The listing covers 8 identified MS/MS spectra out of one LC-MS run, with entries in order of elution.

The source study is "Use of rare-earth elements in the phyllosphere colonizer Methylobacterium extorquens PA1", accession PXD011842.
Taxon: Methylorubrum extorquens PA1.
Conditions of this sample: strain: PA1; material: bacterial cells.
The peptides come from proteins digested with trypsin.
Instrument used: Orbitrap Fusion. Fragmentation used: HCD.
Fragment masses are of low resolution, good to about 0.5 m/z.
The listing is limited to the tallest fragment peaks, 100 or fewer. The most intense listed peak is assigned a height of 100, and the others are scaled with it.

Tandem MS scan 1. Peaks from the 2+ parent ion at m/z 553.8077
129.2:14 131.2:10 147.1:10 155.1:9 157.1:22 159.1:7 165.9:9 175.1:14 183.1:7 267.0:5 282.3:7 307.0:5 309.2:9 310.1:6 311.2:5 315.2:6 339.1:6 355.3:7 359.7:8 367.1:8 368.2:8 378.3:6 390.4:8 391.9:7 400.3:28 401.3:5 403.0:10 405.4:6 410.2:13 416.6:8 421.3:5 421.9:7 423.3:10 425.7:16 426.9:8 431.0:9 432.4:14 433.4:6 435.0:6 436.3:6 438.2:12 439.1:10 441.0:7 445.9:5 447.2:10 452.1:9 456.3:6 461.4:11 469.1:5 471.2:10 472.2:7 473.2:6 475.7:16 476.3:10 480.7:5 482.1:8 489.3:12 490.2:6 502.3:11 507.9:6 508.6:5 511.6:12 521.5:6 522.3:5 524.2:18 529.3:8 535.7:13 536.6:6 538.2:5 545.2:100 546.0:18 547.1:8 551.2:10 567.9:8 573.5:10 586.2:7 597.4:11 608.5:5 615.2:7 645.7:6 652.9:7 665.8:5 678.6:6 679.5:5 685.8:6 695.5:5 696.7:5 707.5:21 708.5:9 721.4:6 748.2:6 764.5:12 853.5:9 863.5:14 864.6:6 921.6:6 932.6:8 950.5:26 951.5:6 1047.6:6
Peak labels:
  175.1 y1 +R
  400.3 y4 +GPA
  529.3 y5 +E
  853.5 y9
  950.5 y10 +P
  521.5 b5
  707.5 b7 +GE
  764.5 b8 +G
  157.1 y1-H2O
  405.4 b4-NH3
  129.2 a1
  545.2 parent-H2O++
  401.3 y4 isotope
  708.5 b7 isotope
  951.5 y10 isotope
Shortlist:
- RPPAVGEGPAR (99%)
Elemental formula: C47H79N17O14
Bonds covered: 7 of 10
Stretches of unproven order: P3-V5, P9-A10

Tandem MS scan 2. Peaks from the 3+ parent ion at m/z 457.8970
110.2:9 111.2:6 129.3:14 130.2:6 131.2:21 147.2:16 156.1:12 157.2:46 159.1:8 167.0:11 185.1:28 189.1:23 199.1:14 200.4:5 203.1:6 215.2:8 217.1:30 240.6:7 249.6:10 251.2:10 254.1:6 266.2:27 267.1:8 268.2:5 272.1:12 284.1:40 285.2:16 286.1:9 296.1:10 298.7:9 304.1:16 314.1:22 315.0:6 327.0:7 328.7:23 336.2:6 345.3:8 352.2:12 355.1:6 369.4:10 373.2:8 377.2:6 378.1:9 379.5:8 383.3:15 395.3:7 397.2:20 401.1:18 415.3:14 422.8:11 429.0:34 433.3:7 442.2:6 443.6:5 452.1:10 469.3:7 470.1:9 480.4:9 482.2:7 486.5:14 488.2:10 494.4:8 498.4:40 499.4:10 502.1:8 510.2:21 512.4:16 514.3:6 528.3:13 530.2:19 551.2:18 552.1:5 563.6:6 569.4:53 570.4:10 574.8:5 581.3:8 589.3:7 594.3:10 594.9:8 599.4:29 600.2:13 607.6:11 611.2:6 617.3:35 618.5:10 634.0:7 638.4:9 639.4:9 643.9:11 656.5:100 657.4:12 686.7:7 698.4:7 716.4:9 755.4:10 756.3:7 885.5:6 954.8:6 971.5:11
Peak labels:
  147.2 y1 +K
  284.1 y2 +H
  397.2 y3 +L
  498.4 y4 +T
  569.4 y5 +A
  656.5 y6 +S
  328.7 y6++
  755.4 y7 +V
  971.5 y9 +SE
  486.5 y9++
  551.2 y10++ +E
  594.3 y11++ +S
  185.1 b2 +SP
  272.1 b3 +S
  401.1 b4 +E
  488.2 b5 +S
  617.3 b6 +E
  716.4 b7 +V
  266.2 y2-H2O
  480.4 y4-H2O
  254.1 b3-H2O
  383.3 b4-H2O
  470.1 b5-H2O
  698.4 b7-H2O
  157.2 a2
  429.0 y12+++ or b9-H2O++
  452.1 parent-H2O+++
  110.2 imm. H
  499.4 y4 isotope
  570.4 y5 isotope
  618.5 b6 isotope
  657.4 y6 isotope
Shortlist:
- SPSESEVSATLHK (98%)
Elemental formula: C57H94N16O23
Bonds covered: 11 of 12
Stretches of unproven order: S1-P2

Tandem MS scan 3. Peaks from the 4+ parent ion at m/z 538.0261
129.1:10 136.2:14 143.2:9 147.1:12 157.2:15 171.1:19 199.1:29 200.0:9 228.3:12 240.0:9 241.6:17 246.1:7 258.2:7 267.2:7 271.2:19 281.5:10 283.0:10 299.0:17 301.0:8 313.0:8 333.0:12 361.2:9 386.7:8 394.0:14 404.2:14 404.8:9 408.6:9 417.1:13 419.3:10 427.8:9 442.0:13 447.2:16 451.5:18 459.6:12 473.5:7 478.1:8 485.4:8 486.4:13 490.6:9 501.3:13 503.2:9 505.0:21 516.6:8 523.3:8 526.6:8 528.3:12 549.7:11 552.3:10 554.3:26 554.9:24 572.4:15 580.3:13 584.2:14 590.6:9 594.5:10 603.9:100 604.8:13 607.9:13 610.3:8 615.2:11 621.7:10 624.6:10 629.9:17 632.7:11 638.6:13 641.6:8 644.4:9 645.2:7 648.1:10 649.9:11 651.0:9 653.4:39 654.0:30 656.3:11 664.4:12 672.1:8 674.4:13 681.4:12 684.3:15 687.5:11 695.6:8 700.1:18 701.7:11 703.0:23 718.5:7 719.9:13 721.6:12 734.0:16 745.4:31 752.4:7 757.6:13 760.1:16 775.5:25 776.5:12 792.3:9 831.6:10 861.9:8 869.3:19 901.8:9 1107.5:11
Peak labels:
  147.1 y1 +K
  584.2 y5
  792.3 y7 +AH
  1107.5 y10 +VDT
  554.3 y10++
  603.9 y11++ +V
  653.4 y12++ +V
  703.0 y13++ +V
  745.4 b7
  129.1 y1-H2O
Shortlist:
- LIDAGC(+57.02)DVVVVDTAHGHSRK (99%)
Elemental formula: C90H149N29O30S
Bonds covered: 7 of 19
Organism: Methylorubrum extorquens
Stretches of unproven order: L1-D7, V11-T13, A14-H15, G16-R19

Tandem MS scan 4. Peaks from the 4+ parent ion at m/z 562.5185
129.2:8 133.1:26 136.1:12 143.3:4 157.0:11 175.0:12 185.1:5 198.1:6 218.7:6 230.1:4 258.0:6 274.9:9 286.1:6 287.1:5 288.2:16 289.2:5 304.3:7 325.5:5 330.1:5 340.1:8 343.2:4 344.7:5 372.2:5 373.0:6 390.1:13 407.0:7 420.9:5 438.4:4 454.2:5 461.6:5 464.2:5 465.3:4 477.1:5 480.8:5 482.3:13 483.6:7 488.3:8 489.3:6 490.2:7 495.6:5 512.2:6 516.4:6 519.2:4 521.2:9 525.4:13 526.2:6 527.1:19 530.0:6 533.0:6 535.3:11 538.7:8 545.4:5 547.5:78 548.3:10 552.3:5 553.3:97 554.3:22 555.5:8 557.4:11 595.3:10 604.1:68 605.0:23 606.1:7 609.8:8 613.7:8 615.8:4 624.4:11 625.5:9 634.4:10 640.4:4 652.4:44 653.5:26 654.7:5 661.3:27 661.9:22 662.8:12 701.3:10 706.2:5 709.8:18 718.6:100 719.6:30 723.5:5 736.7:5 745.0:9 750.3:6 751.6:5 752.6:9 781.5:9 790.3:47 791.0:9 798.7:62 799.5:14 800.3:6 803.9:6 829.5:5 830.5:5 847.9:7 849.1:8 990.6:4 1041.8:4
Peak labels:
  175.0 y1 +R
  547.5 y8++
  604.1 y9++ +I
  661.3 y10++ +D
  718.6 y11++ +N
  798.7 y12++ +C(+57.02)
  847.9 y13++ +V
  286.1 b2 +ER
  482.3 b4 +PV
  553.3 b5 +A
  652.4 b6 +V
  521.2 b9++ +C(+57.02)ND
  701.3 b12++ +ISC(+57.02)
  157.0 y1-H2O
  535.3 b5-H2O
  634.4 b6-H2O
  525.4 a5
  624.4 a6
  554.3 b5 isotope
Shortlist:
- ERPVAVC(+57.02)NDISC(+57.02)WSQNRR (99%)
Elemental formula: C91H147N33O30S2
Bonds covered: 10 of 17
Organism: Methylorubrum extorquens
Stretches of unproven order: E1-R2, P3-V4, S11-C12, W13-R17

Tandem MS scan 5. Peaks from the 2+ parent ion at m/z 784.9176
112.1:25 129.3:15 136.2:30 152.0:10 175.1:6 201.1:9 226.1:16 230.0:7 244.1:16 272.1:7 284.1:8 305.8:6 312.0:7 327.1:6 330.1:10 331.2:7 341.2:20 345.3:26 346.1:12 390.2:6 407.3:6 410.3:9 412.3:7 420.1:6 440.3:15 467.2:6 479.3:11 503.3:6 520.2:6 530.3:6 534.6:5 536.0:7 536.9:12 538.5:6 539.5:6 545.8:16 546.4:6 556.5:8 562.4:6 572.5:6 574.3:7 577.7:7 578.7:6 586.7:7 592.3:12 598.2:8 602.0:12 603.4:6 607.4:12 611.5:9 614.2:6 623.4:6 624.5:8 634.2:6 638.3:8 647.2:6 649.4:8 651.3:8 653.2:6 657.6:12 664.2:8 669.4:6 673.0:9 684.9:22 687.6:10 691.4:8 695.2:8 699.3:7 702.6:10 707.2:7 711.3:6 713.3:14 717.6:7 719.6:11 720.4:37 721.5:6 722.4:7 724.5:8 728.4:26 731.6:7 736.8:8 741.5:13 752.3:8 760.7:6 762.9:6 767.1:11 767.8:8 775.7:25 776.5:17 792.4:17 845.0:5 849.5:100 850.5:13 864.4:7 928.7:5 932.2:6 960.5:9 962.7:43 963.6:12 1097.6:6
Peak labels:
  175.1 y1 +R
  390.2 y3 +QS
  503.3 y4 +L
  691.4 y6 +ST
  792.4 y7 +T
  849.5 y8 +G
  962.7 y9 +I
  545.8 y10++ +K
  603.4 y11++ +D
  684.9 y12++ +Y
  728.4 y13++ +S
  201.1 b2 +IS
  479.3 b4 +YD
  607.4 b5 +K
  720.4 b6 +I
  136.2 imm. Y
  721.5 b6 isotope
  850.5 y8 isotope
  963.6 y9 isotope
Shortlist:
- ISYDKIGTSTLQSR (99%)
Elemental formula: C67H113N19O24
Bonds covered: 11 of 13
Stretches of unproven order: S9-T10, Q12-S13

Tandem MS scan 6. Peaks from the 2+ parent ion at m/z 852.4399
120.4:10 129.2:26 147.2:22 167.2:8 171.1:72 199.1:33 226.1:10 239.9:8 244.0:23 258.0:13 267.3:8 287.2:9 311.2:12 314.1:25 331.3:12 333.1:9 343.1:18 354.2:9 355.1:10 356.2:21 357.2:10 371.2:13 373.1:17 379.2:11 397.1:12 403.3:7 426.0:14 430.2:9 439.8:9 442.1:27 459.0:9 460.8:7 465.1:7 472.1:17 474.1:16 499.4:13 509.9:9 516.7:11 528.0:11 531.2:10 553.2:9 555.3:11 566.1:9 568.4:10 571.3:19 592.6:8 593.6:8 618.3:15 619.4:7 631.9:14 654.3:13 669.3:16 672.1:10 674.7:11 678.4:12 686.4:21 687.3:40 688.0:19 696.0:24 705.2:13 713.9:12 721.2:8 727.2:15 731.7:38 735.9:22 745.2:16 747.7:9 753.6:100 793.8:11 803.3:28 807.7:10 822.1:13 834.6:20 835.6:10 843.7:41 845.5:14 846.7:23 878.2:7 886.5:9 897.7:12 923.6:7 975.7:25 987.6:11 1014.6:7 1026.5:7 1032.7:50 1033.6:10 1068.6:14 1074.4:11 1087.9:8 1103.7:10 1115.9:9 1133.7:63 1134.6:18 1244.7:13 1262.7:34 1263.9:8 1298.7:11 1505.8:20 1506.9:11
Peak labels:
  147.2 y1 +K
  618.3 y5
  731.7 y6 +L
  846.7 y7 +D
  975.7 y8 +E
  1032.7 y9 +G
  1133.7 y10 +T
  1262.7 y11 +E
  631.9 y11++
  696.0 y12++ +Q
  1505.8 y13 +D
  753.6 y13++
  199.1 b2 +VV
  314.1 b3 +D
  571.3 b5 +QE
  129.2 y1-H2O
  499.4 y4-H2O
  1014.6 y9-H2O
  1244.7 y11-H2O
  553.2 b5-H2O
  654.3 b6-H2O
  1068.6 b10-H2O
  1298.7 b12-H2O
  171.1 a2
  843.7 parent-H2O++
  619.4 y5 isotope
  1033.6 y9 isotope
  1134.6 y10 isotope
  1506.9 y13 isotope
Shortlist:
- VVDQETGEDLTEKLK (99%)
Elemental formula: C72H122N18O29
Bonds covered: 10 of 14
Organism: Methylorubrum extorquens
Stretches of unproven order: T11-L14

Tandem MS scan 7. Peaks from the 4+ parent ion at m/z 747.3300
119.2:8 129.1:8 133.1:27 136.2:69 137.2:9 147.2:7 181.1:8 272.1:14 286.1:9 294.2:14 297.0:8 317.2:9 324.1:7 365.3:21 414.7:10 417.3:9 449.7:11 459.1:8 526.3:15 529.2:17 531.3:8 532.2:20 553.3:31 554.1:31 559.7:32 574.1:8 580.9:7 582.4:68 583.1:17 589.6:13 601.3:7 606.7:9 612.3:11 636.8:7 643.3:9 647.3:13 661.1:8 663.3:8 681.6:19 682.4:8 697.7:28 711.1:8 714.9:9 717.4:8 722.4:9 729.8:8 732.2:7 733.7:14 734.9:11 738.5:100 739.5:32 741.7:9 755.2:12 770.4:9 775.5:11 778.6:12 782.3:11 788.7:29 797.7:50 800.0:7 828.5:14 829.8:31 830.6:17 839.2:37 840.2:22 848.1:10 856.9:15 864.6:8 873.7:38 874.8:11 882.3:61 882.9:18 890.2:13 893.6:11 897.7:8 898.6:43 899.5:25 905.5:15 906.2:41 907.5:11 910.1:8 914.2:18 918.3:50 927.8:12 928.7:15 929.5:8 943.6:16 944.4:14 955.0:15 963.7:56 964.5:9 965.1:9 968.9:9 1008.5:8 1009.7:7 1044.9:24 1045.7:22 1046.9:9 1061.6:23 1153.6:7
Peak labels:
  147.2 y1 +K
  294.2 y2 +F
  365.3 y3 +A
  582.4 y5 +GC(+57.02)
  681.6 y6 +V
  738.5 y7 +G
  898.6 y8 +C(+57.02)
  1061.6 y9 +Y
  905.5 y16++
  828.5 b7
  589.6 b10++ +PDH
  848.1 b15++
  963.7 b17++ +C(+57.02)A
  1153.6 b20++ +YC(+57.02)G
  839.2 b15-H2O++
  697.7 b12++ or y12++
  797.7 b14++ or y14++
  136.2 imm. Y
  739.5 y7 isotope
  899.5 y8 isotope
Shortlist:
- TIHQYGQPDHSEVTTC(+57.02)AYC(+57.02)GVGC(+57.02)AFK (99%)
Elemental formula: C127H188N36O42S3
Bonds covered: 11 of 25
Stretches of unproven order: T1-Q7, P8-H10, S11-T15, C16-A17, G22-C23

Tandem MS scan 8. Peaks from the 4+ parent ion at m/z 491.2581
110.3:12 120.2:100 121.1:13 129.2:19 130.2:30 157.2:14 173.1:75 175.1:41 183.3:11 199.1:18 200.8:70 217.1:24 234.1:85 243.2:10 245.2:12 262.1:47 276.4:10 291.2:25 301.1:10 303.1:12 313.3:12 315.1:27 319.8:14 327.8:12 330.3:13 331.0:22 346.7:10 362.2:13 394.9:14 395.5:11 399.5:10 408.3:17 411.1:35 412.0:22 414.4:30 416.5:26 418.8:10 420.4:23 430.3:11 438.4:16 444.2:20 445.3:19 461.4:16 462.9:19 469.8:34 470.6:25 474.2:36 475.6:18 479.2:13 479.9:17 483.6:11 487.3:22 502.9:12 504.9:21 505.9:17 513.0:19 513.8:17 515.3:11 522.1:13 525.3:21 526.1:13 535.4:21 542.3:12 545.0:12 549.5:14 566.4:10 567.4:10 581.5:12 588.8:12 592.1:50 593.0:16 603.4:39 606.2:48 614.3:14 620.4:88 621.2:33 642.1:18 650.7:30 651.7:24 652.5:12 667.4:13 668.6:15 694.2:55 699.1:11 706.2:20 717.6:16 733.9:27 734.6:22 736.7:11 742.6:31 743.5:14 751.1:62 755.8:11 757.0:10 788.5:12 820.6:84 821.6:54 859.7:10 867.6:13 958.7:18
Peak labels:
  175.1 y1 +R
  444.2 y4 +GVL
  581.5 y5 +H
  820.6 y8 +PAA
  479.2 y9++ +H
  592.1 y11++ +PQ
  694.2 y13++ +FG
  751.1 y14++ +N
  262.1 b2 +NF
  788.5 b15++
  234.1 a2
  620.4 y12++ or b11++
  120.2 imm. F
  821.6 y8 isotope
Shortlist:
- NFSINFGPQHPAAHGVLR (99%)
Elemental formula: C89H132N28O23
Bonds covered: 10 of 17
Organism: Methylorubrum extorquens
Stretches of unproven order: N1-F2, S3-I4, F6-G7, P8-Q9, P11-A13, V16-L17